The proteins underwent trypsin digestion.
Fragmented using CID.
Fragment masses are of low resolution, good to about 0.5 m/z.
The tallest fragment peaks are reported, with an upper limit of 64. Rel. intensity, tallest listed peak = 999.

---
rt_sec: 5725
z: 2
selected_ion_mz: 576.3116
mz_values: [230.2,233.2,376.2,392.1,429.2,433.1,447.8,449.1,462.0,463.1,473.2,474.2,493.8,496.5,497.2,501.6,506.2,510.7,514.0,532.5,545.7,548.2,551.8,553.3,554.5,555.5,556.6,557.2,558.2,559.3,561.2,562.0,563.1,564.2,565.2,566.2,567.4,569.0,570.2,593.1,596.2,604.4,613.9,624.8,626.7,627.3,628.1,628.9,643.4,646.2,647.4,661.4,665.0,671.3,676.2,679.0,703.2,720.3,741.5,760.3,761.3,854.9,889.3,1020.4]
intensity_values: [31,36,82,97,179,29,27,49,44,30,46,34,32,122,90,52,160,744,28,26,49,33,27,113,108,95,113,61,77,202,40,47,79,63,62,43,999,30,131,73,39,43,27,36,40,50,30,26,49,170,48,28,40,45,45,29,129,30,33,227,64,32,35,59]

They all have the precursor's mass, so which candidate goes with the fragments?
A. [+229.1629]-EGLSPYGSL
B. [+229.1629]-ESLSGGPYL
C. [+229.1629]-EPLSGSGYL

Best fit: B
Matched b and y ions stand at 1 for A, 9 for B and 3 for C.

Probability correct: 95%
Peak assignments: {"prec-H2O²⁺": 567.4, "b6": 760.3, "b3": 559.3, "b4": 646.2, "y5": 506.2, "b5": 703.2, "y3": 392.1, "y6": 593.1, "b6 M+1": 761.3, "b8": 1020.4, "y4": 449.1, "b4 M+1": 647.4}